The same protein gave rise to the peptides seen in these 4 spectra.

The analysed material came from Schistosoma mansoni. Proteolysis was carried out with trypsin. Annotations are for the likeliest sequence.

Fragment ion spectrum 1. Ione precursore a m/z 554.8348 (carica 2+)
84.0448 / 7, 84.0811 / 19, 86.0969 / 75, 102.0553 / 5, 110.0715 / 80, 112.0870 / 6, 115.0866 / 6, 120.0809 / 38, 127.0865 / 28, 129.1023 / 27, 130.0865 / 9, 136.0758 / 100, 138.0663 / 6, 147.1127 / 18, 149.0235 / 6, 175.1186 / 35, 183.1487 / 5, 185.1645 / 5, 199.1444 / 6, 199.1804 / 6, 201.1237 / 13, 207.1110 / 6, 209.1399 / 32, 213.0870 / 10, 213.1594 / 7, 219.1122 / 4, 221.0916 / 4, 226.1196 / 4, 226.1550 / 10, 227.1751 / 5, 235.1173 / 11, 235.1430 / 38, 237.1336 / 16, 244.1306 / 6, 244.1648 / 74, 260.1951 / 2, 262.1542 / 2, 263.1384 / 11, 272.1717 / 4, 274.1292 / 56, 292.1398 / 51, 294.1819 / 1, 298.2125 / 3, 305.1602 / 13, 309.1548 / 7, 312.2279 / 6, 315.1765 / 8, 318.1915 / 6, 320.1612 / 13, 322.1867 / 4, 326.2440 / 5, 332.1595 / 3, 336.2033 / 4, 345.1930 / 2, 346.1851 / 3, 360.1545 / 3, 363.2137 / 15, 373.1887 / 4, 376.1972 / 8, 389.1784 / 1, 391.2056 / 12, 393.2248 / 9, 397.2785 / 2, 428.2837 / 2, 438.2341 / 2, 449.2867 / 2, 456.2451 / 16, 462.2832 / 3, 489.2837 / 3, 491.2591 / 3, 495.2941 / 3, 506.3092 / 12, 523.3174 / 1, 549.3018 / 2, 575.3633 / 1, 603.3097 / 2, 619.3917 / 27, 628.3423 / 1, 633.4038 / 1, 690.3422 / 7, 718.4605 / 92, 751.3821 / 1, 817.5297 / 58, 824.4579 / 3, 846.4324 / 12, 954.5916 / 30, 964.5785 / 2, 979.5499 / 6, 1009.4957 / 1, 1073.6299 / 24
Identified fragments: 175.1186 -> y1 +R; 322.1867 -> y2 +F; 393.2248 -> y3 +A; 506.3092 -> y4 +L; 619.3917 -> y5 +L; 718.4605 -> y6 +V; 817.5297 -> y7 +V; 954.5916 -> y8 +H; 292.1398 -> b3 +GPH; 391.2056 -> b4 +V; 305.1602 -> y2-17; 376.1972 -> y3-17; 489.2837 -> y4-17; 274.1292 -> b3-18; 127.0865 -> a2; 363.2137 -> a4; 185.1645 -> int VL-28; 199.1444 -> int VV; 199.1804 -> int LL-28; 209.1399 -> int HV-28; 213.1594 -> int VL; 219.1122 -> int AF; 227.1751 -> int LL; 235.1173 -> int PH; 237.1336 -> int HV; 298.2125 -> int LLA; 312.2279 -> int VVL; 326.2440 -> int VLL; 336.2033 -> int HVV; 397.2785 -> int VLLA; 449.2867 -> int HVVL; 86.0969 -> imm(L/I); 110.0715 -> imm(H); 112.0870 -> imm(R-17); 120.0809 -> imm(F)
Peptide matches:
1. GPHVVLLAFR, firm, 99%

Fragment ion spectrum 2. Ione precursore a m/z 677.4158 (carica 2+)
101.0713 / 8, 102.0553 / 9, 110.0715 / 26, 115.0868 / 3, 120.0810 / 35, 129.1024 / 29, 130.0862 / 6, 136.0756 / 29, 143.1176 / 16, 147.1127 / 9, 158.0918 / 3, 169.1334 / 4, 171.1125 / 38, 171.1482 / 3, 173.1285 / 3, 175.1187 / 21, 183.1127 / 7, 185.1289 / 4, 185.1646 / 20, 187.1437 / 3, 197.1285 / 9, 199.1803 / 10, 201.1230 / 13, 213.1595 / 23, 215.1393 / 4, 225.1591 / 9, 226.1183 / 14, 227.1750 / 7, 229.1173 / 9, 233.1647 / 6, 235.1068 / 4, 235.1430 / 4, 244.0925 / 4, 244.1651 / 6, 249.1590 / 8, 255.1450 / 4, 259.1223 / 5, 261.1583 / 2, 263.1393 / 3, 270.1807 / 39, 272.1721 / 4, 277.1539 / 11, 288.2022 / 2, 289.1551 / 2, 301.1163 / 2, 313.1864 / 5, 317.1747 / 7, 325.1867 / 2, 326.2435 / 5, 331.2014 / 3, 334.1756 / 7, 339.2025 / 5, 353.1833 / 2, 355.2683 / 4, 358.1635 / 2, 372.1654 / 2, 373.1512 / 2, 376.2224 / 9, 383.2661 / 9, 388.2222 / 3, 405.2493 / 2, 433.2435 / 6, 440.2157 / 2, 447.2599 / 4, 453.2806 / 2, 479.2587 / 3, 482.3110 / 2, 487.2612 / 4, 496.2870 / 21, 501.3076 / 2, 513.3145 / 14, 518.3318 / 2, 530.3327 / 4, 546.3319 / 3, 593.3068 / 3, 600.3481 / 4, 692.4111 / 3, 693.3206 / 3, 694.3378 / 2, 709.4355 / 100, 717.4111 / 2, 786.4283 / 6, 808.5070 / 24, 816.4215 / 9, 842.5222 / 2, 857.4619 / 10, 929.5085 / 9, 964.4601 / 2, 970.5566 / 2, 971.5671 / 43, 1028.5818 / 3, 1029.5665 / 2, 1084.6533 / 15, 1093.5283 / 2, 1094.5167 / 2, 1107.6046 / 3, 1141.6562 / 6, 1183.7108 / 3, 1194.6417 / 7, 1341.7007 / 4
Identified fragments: 175.1187 -> y1 +R; 288.2022 -> y2 +L; 513.3145 -> y4 +PQ; 709.4355 -> y6 +PV; 808.5070 -> y7 +V; 971.5671 -> y8 +Y; 1084.6533 -> y9 +I; 1183.7108 -> y10 +V; 171.1125 -> b2 +AV; 270.1807 -> b3 +V; 383.2661 -> b4 +I; 546.3319 -> b5 +Y; 158.0918 -> y1-17; 496.2870 -> y4-17; 692.4111 -> y6-17; 143.1176 -> a2; 355.2683 -> a4; 518.3318 -> a5; 169.1334 -> int VP-28; 185.1646 -> int VI-28; 197.1285 -> int VP; 213.1595 -> int VI; 226.1183 -> int PQ; 235.1430 -> int YV-28; 249.1590 -> int IY-28; 263.1393 -> int YV; 277.1539 -> int IY; 325.1867 -> int VPQ; 339.2025 -> int PQL; 376.2224 -> int VIY; 101.0713 -> imm(Q); 136.0756 -> imm(Y)
Peptide matches:
1. AVVIYVPVPQLR, firm, 99%

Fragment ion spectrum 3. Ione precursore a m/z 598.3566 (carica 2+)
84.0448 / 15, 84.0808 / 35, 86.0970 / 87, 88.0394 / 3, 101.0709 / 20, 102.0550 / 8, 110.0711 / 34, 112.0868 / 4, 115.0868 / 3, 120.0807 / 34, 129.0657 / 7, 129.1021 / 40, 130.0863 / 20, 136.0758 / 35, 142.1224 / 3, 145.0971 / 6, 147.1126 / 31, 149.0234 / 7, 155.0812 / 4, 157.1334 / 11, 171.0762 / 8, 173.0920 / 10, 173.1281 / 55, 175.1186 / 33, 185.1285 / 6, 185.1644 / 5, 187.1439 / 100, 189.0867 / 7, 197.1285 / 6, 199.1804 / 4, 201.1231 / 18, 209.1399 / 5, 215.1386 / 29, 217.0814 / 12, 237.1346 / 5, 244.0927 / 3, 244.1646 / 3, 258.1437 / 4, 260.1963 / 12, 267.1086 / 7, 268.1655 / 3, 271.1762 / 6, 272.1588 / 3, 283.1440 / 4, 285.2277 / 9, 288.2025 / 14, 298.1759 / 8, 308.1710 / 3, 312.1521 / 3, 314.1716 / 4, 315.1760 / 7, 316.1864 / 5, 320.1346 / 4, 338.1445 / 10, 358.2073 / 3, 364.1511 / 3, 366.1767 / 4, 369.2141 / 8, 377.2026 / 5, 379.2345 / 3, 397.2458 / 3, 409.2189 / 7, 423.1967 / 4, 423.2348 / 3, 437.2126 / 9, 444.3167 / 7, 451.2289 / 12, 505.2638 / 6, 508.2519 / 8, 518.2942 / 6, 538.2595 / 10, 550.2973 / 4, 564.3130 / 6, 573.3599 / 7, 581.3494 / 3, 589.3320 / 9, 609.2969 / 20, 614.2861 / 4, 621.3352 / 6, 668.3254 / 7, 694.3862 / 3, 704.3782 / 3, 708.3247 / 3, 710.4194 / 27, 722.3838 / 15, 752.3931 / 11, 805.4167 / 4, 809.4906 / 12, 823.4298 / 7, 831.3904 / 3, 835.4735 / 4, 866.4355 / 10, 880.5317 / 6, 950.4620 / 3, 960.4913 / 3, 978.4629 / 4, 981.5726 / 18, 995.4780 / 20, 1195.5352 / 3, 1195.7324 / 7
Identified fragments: 147.1126 -> y1 +K; 260.1963 -> y2 +L; 444.3167 -> y4 +AI; 573.3599 -> y5 +E; 710.4194 -> y6 +H; 809.4906 -> y7 +V; 880.5317 -> y8 +A; 981.5726 -> y9 +T; 215.1386 -> b2 +TL; 316.1864 -> b3 +T; 752.3931 -> b7; 823.4298 -> b8 +A; 129.1021 -> y1-18; 130.0863 -> y1-17; 197.1285 -> b2-18; 298.1759 -> b3-18; 369.2141 -> b4-18; 805.4167 -> b8-18; 187.1439 -> a2; 272.1588 -> int TAV; 308.1710 -> int AVH; 314.1716 -> int EAI; 320.1346 -> int HEA-18; 338.1445 -> int HEA; 366.1767 -> int VHE; 409.2189 -> int TAVH; 437.2126 -> int AVHE; 451.2289 -> int HEAI; 84.0448 -> imm(E-18); 84.0808 -> imm(K-17); 86.0970 -> imm(L/I); 102.0550 -> imm(E); 110.0711 -> imm(H)
Peptide matches:
1. TLTAVHEAILK, firm, 99%
Probable co-eluting peptide: TVENYATEIR [z=2] - 175.1186 -> y1; 201.1231 -> b2; 288.2025 -> y2; 518.2942 -> y4; 589.3320 -> y5; 866.4355 -> y7; 995.4780 -> y8

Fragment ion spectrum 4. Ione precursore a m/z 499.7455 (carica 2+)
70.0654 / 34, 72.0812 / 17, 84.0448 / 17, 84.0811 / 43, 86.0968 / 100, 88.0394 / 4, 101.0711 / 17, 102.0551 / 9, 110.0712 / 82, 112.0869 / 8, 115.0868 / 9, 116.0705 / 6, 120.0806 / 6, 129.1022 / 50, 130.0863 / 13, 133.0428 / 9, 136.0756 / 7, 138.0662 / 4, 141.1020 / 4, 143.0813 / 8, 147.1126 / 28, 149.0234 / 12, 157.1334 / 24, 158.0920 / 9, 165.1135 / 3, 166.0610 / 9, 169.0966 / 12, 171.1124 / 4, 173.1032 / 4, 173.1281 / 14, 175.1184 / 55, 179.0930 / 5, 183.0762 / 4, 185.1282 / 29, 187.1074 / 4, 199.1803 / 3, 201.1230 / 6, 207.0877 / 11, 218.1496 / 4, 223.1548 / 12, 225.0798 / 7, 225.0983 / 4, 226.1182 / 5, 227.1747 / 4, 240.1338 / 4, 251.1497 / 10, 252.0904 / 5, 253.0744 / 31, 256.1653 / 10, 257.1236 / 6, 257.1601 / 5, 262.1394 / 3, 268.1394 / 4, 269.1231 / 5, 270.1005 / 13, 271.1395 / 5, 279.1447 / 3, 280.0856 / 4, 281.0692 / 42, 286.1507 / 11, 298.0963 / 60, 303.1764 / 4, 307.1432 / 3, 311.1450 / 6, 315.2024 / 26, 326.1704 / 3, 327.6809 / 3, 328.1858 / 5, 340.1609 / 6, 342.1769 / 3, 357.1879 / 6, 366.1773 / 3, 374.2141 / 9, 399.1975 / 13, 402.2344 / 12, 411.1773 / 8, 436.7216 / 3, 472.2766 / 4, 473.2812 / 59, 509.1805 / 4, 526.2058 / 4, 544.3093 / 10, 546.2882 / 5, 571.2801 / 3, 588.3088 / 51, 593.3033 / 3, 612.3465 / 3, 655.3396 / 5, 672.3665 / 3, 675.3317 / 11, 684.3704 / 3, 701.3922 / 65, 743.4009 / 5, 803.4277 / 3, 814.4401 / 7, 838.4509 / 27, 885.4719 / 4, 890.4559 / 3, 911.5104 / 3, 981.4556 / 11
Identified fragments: 175.1184 -> y1 +R; 303.1764 -> y2 +Q; 374.2141 -> y3 +A; 473.2812 -> y4 +V; 588.3088 -> y5 +D; 701.3922 -> y6 +L; 838.4509 -> y7 +H; 298.0963 -> b2 +C[Carbamidomethyl]H; 411.1773 -> b3 +L; 526.2058 -> b4 +D; 158.0920 -> y1-17; 286.1507 -> y2-17; 357.1879 -> y3-17; 571.2801 -> y5-17; 684.3704 -> y6-17; 280.0856 -> b2-18; 133.0428 -> a1; 270.1005 -> a2; 171.1124 -> int VA; 223.1548 -> int HL-28; 251.1497 -> int HL; 328.1858 -> int LDV; 366.1773 -> int HLD; 72.0812 -> imm(V); 84.0448 -> imm(Q-17); 86.0968 -> imm(L/I); 88.0394 -> imm(D); 101.0711 -> imm(Q); 110.0712 -> imm(H); 112.0869 -> imm(R-17)
Peptide matches:
1. C[Carbamidomethyl]HLDVAQR, firm, 99%
Probable co-eluting peptide: IAAAQAASPAK [z=2] - 147.1126 -> y1; 185.1282 -> b2; 218.1496 -> y2; 256.1653 -> b3; 315.2024 -> y3; 402.2344 -> y4; 544.3093 -> y6; 672.3665 -> y7; 743.4009 -> y8; 814.4401 -> y9; 885.4719 -> y10

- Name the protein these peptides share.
  40S ribosomal protein S7 (G4VDK2).

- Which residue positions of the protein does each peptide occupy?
  AVVIYVPVPQLR (65-76), GPHVVLLAFR (95-104), TLTAVHEAILK (127-137), CHLDVAQR (162-169).

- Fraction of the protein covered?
  20% coverage, from 41 of 200 residues.